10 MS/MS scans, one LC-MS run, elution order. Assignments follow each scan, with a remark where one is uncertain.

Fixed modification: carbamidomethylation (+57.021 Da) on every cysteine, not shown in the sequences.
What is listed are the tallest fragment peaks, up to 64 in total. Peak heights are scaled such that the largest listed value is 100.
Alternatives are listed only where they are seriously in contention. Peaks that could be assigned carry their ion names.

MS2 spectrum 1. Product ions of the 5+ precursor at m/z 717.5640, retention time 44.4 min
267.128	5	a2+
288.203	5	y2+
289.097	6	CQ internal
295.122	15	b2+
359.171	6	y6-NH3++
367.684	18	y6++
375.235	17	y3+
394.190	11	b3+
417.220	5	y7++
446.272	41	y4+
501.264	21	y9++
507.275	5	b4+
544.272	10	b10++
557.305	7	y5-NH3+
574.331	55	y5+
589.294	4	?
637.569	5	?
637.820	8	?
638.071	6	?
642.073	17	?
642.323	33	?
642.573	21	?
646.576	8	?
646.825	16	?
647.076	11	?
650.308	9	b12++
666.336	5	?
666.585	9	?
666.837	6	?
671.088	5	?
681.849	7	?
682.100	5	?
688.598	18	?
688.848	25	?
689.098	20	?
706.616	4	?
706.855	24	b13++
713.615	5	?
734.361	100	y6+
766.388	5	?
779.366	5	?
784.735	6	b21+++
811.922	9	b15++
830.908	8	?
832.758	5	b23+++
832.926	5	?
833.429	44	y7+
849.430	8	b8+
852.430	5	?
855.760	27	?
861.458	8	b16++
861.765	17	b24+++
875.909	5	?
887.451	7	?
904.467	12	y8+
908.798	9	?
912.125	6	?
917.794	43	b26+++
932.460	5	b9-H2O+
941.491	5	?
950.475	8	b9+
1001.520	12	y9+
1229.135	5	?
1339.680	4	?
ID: (+26.02)-HMVLAAAETHPDIPIVLHQDHGSSPAVCQASIR
Probability correct: 0.80
Also possible: something unlisted (prob. 0.20)

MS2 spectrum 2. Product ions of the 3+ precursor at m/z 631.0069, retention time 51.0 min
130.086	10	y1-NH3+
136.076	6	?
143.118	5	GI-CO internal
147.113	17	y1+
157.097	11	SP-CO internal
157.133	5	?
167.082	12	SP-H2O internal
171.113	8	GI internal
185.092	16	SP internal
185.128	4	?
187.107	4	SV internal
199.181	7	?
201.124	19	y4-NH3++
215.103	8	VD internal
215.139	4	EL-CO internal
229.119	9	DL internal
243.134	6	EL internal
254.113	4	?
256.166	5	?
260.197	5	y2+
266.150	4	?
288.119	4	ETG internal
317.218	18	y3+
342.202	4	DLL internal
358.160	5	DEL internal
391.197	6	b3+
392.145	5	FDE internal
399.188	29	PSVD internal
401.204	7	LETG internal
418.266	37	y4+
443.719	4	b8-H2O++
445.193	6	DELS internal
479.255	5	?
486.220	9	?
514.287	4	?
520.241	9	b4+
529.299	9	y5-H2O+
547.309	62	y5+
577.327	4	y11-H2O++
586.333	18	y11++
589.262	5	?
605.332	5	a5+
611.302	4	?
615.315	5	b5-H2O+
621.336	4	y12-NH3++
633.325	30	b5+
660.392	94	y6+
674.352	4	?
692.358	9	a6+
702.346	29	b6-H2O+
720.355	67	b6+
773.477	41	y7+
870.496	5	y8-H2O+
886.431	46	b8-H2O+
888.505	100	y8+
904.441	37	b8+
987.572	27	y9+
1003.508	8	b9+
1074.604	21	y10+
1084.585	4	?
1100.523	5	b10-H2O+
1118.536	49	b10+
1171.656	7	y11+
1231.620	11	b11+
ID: KFDELSPSVDLLETGIK
Probability correct: 0.99
Also possible: n/a

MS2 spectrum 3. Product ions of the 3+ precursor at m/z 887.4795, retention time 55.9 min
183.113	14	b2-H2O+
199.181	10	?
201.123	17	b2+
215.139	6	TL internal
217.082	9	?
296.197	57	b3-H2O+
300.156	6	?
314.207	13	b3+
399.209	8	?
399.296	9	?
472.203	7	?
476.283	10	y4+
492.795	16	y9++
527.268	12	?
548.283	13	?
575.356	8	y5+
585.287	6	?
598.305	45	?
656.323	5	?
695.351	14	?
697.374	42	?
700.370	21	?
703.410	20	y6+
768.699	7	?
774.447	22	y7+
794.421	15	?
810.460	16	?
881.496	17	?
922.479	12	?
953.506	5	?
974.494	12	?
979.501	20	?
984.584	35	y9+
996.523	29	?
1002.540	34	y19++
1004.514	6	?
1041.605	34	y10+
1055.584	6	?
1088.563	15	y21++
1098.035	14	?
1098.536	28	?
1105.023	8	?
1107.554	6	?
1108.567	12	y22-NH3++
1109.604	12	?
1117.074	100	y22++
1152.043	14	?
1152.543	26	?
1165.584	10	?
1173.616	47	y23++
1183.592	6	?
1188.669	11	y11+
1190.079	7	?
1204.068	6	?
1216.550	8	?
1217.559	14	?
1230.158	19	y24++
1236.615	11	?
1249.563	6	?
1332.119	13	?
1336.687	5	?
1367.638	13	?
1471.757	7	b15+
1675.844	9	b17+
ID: VTLIGGDVRPSSMGTFGPLAQVTLSR with an M+1 precursor
Probability correct: 0.90
Also possible: n/a

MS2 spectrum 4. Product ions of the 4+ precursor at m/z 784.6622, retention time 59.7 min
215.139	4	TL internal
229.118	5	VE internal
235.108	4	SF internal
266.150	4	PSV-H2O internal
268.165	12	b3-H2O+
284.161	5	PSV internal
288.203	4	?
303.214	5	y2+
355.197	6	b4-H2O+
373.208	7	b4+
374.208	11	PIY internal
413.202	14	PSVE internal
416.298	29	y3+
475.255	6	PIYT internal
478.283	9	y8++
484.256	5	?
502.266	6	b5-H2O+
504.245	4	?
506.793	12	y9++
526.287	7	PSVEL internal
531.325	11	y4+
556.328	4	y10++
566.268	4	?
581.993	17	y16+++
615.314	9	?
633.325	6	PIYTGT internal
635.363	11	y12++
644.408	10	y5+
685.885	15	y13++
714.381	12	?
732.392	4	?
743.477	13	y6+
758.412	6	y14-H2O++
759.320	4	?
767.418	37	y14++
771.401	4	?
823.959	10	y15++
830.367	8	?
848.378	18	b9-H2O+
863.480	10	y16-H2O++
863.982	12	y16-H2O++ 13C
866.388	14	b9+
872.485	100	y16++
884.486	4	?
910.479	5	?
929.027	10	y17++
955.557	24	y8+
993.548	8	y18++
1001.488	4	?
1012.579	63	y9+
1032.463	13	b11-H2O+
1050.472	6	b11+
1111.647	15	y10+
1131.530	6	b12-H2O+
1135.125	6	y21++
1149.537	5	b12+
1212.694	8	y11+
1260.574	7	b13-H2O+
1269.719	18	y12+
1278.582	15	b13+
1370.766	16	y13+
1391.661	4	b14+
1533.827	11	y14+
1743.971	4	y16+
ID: ATLSFSDGSPSVELPIYTGTVGPDVIDIRK with an M+1 precursor
Probability correct: 0.99
Also possible: n/a

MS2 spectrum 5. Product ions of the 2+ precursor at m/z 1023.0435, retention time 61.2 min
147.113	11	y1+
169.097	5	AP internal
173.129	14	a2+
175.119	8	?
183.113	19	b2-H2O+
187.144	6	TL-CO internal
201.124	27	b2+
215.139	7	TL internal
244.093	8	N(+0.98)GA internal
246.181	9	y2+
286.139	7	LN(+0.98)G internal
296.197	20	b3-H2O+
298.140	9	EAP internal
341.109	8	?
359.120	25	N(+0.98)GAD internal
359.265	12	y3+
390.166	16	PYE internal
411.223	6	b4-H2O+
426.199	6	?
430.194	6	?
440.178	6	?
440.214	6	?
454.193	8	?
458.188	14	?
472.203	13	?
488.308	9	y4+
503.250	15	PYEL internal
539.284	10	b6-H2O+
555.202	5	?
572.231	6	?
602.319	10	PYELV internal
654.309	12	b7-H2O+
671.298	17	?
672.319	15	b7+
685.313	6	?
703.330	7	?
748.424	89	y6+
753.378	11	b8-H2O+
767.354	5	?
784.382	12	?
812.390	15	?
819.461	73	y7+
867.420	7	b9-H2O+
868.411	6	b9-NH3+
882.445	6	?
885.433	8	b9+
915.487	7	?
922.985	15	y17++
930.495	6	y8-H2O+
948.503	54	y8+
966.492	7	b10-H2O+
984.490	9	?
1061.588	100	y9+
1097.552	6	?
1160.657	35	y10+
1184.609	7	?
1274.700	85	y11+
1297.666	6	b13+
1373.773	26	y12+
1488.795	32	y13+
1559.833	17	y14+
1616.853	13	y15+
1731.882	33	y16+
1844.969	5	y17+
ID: VTLN(+0.98)GADVNVLEAPYELVK
Probability correct: 0.99
Also possible: n/a

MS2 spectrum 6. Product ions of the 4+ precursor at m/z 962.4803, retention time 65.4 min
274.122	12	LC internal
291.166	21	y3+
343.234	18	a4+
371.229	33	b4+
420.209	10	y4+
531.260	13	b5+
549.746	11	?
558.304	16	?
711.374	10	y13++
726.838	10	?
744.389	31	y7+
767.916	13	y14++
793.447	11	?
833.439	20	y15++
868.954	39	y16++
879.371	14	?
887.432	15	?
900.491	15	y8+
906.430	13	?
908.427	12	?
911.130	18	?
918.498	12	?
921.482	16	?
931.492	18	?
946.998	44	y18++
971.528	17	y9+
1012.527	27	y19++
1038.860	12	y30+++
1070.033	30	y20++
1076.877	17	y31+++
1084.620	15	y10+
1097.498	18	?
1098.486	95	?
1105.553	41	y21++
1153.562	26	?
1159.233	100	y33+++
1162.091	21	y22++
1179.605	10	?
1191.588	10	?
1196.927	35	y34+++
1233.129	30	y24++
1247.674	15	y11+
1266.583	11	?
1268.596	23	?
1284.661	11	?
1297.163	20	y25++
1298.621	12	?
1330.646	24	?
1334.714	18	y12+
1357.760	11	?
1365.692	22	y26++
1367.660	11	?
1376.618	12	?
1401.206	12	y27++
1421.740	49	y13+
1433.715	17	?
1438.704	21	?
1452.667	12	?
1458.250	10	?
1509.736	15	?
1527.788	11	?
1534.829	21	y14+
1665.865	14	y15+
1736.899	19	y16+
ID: SGLLCSNAELAHQAALADMGVAMLSSYLARPNIESGK with an M+1 precursor
Probability correct: 0.99
Also possible: n/a

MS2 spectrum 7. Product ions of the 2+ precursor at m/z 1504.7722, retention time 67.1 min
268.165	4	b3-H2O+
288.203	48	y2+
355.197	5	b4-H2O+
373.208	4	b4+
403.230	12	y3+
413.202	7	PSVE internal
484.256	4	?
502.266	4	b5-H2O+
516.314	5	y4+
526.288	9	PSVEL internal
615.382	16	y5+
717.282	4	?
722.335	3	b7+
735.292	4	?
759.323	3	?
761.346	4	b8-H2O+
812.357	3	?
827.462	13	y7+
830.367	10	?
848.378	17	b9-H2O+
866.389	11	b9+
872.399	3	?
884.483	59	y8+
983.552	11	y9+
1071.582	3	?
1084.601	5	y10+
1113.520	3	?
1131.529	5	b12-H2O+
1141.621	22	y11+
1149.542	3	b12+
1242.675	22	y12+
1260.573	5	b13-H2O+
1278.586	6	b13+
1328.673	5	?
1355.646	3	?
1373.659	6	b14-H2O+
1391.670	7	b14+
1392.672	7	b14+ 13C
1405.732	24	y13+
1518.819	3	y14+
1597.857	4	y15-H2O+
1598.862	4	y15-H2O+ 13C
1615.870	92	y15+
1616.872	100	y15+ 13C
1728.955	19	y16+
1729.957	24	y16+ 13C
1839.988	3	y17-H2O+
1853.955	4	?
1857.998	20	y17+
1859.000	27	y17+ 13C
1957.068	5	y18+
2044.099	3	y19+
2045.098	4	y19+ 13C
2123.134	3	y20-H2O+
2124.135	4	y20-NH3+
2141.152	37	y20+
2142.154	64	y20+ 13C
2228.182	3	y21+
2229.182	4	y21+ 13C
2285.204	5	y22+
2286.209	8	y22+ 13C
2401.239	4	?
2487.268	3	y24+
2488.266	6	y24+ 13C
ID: ATLSFSDGSPSVELPIYTGTVGPDVIDIR with an M+2 precursor
Probability correct: 0.99
Also possible: n/a

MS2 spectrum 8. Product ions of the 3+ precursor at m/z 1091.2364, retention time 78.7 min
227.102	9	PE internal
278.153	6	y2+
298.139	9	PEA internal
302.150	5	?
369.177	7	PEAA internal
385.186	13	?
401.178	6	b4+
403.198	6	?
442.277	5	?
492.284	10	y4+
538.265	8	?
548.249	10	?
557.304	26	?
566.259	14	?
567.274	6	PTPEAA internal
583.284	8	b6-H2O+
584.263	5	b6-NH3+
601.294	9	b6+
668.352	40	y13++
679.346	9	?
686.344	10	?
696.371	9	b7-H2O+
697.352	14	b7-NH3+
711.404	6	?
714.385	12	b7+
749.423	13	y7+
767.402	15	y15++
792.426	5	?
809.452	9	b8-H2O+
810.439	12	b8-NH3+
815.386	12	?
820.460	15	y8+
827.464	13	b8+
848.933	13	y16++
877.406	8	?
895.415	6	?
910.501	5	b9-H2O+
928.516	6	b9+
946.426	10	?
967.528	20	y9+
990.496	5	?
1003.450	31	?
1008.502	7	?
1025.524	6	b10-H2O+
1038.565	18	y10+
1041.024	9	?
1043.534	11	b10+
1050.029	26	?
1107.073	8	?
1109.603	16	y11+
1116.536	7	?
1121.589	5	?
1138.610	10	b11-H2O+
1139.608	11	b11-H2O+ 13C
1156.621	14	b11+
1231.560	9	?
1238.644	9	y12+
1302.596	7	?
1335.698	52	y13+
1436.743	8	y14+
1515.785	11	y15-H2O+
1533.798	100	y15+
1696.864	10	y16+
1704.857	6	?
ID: GNQTSLLLTDLP(+15.99)FGTYPTPEAAFASAVTLMK with an M+1 precursor
Probability correct: 0.90
Also possible: n/a

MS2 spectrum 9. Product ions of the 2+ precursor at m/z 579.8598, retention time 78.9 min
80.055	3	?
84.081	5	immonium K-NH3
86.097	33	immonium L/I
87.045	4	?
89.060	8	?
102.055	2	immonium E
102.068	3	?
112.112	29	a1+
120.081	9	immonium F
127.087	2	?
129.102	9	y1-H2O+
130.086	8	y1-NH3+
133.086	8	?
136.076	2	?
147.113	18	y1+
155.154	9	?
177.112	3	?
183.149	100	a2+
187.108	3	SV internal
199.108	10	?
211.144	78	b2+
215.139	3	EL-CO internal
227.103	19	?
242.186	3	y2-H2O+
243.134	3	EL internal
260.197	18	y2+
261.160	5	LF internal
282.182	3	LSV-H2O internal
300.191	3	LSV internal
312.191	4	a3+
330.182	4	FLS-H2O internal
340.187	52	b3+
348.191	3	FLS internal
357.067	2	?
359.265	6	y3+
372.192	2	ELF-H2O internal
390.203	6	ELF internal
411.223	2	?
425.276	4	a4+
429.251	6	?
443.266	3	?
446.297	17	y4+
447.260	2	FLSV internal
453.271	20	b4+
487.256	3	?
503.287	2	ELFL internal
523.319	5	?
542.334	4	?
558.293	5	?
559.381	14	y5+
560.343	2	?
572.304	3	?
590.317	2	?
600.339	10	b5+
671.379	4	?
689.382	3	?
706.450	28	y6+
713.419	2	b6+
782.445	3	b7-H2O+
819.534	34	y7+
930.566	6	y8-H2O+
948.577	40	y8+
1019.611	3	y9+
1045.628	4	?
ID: (+26.02)-LAELFLSVLK
Probability correct: 0.65
Also possible: something unlisted (prob. 0.35)

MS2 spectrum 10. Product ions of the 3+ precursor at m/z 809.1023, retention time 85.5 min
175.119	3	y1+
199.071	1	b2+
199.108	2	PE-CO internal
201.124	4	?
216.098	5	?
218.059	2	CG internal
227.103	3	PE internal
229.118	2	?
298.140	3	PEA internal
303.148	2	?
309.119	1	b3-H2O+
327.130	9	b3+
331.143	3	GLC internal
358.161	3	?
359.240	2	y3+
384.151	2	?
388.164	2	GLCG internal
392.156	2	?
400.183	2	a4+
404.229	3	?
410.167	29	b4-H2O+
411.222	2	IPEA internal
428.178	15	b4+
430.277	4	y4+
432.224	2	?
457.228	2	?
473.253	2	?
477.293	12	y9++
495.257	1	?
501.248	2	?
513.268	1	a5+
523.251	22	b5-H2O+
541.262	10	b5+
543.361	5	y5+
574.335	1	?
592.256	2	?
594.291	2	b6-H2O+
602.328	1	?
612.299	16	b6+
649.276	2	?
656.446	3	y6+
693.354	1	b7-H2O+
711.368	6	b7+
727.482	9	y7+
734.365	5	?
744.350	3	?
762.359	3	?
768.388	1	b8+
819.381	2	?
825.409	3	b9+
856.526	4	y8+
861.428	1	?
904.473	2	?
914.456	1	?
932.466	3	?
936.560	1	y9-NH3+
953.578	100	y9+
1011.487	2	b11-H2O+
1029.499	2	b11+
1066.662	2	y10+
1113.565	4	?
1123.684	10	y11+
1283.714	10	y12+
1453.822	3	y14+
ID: (+26.02)-DGQTIAVGGFGLCGIPEALIAALR
Probability correct: 0.90
Also possible: n/a

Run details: The analysed material came from Cupriavidus necator H16. Sample details: strain: H16 (DSM 428); genome: GCA_000009285.2; material: whole cells; setting: chemostat steady state; medium: minimal medium, ammonium limitation (fructose carbon source); dilution rate: 0.20 per hour. Cleavage enzyme: trypsin. Spectra were acquired by HCD fragmentation; the instrument was Q Exactive HF.